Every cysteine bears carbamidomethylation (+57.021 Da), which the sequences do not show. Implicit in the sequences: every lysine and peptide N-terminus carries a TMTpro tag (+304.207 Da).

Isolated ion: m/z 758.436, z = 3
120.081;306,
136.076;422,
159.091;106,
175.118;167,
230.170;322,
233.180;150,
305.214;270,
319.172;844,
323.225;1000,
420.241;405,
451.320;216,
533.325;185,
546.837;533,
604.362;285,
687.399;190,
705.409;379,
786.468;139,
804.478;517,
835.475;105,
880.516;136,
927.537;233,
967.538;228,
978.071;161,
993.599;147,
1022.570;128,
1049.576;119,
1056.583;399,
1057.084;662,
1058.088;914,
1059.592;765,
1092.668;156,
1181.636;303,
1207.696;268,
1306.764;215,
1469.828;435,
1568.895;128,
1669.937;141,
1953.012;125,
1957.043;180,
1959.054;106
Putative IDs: none found

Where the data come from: Sample species: Homo sapiens. Proteins were proteolysed with trypsin. The fragmentation method was HCD, and the measurements were made on Orbitrap Exploris 480.